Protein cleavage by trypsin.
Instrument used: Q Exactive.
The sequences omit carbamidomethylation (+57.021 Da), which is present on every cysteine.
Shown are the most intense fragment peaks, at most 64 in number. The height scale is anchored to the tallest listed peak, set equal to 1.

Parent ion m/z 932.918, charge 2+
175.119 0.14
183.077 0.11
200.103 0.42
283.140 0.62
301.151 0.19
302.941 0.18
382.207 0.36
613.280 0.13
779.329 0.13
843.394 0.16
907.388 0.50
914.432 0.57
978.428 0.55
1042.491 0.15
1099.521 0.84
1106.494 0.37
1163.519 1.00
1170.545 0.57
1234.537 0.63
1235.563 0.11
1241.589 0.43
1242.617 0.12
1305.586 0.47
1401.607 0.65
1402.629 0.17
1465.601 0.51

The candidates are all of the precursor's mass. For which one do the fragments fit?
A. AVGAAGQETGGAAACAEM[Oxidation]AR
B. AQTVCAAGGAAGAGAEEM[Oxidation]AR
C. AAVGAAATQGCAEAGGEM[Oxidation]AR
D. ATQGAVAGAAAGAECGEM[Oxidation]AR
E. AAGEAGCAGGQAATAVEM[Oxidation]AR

Option: B; peptide: AQTVCAAGGAAGAGAEEM[Oxidation]AR. Matched b and y ions: 1 for A, 11 for B, 2 for C, 2 for D and 2 for E.

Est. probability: 99%
Peaks accounted for: y1 at 175.119, b2-NH3 at 183.077, b2 at 200.103, b3-H2O at 283.140, b3 at 301.151, b4-H2O at 382.207, b6-H2O at 613.280, y7 at 779.329, y9-CH4SO at 843.394, y9 at 907.388, y10-CH4SO at 914.432, y10 at 978.428, y12-CH4SO at 1042.491, y12 at 1106.494, y13 at 1163.519, y14-CH4SO at 1170.545, y14 at 1234.537, y15-CH4SO at 1241.589, y15 at 1305.586, y16-CH4SO at 1401.607, y16 at 1465.601